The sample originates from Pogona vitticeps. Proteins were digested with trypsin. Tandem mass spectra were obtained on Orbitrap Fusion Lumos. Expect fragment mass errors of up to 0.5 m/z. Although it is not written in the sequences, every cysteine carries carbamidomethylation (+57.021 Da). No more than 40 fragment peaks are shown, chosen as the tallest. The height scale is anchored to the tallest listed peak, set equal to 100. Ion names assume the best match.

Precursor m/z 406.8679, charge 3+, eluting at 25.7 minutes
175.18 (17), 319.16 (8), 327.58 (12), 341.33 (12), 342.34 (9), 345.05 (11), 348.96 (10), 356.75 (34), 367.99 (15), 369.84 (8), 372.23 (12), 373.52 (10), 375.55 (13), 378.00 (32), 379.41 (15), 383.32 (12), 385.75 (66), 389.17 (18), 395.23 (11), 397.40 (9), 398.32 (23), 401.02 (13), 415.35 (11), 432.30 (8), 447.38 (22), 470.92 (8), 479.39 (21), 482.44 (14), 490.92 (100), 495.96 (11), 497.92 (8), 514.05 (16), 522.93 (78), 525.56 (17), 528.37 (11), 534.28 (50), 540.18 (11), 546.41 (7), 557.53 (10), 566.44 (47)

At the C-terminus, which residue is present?
R, that is, arginine.

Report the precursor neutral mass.
1217.582 Da, obtained as 3 × (m/z − 1.00728).

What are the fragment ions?
415.35 [y(6)++], 566.44 [y(9)++], 378.00 [y(9)+++], 546.41 [b(5)], 175.18 [y(1) or b(2)], 479.39 [b(8)++ or y(7)++], 522.93 [y(8)++ or b(9)++], 401.02 [parent-H2O+++]

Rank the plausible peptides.
1. SSSKRYTM(+15.99)SR (99%)

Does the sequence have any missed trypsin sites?
The peptide has 2, after K4 and R5.

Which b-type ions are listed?
b5.